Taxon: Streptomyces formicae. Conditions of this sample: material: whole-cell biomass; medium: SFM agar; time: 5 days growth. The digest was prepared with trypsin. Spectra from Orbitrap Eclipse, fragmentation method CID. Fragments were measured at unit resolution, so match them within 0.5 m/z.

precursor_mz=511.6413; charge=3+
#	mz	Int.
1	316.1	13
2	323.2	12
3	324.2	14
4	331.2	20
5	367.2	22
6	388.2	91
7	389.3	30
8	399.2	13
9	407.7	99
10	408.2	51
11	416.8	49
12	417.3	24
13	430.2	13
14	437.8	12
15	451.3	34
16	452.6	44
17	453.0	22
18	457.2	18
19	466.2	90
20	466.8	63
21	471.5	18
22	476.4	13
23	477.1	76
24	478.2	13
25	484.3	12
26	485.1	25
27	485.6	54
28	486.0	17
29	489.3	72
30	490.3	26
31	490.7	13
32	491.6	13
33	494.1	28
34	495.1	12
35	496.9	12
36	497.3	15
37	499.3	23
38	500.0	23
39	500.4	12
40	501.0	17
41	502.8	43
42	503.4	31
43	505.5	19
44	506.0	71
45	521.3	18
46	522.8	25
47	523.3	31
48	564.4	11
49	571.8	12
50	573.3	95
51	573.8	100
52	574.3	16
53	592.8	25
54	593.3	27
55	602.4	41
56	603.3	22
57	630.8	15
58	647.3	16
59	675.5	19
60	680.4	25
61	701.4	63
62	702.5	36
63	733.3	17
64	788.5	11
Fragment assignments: 331.2 (y(3)) | 388.2 (y(4)) | 489.3 (y(5)) | 602.4 (y(6)) | 701.4 (y(7)) | 451.3 (y(9)²⁺) | 733.3 (b(5)) | 416.8 (b(6)²⁺) | 466.2 (b(7)²⁺) | 523.3 (b(8)²⁺) | 573.8 (b(9)²⁺) | 506.0 (precursor-H2O³⁺) | 389.3 (y(4) iso1) | 603.3 (y(6) iso1) | 702.5 (y(7) iso1)
Ranking:
- [TMTpro]-QGAATVVLTGGVR	confident
Mass error: +0.9 ppm
Share of listed intensity explained: 38%
Cleavages seen: 7 of 12
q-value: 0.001
Stretches of unproven order: Q1-A4, G11-R13